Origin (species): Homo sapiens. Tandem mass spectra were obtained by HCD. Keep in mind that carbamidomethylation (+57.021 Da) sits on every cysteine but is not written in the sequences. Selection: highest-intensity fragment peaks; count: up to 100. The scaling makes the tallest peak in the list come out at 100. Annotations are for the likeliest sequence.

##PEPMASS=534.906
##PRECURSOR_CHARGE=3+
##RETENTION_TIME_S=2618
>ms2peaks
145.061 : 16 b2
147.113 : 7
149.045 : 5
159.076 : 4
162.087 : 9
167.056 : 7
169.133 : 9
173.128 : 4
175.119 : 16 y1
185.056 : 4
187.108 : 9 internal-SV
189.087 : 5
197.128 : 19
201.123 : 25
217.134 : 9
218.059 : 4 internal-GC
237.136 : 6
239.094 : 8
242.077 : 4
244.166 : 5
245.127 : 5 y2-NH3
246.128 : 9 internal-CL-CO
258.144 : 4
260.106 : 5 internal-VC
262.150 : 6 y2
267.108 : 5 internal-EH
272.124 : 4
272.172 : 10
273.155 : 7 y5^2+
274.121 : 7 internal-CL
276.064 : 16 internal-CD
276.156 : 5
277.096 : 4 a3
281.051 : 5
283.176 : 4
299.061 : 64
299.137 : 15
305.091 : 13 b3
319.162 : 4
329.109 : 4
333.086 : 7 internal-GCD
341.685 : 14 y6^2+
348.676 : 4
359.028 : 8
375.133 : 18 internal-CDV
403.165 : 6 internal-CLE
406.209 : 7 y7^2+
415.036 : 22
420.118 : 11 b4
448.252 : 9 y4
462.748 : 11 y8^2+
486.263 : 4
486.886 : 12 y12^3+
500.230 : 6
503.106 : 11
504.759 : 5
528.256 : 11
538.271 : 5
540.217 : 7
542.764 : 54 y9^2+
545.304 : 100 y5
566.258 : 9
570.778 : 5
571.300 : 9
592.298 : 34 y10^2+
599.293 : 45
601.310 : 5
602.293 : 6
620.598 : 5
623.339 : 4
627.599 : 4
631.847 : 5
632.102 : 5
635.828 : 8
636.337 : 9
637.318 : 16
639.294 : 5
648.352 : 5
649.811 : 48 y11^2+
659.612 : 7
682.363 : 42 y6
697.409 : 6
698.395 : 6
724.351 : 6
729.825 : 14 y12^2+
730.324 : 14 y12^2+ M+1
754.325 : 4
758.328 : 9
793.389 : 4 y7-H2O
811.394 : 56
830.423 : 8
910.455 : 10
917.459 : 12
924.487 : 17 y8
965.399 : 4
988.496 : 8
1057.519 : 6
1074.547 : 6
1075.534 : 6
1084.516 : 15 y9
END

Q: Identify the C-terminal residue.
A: Arginine, i.e. R.

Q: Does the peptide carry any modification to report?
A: No modifications to list.

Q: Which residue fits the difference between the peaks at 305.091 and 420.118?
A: The spacing of 115.027 matches aspartate (D), whose residue mass is 115.027.

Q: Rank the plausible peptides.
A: SGCDVCLEHPSVSR - 0.99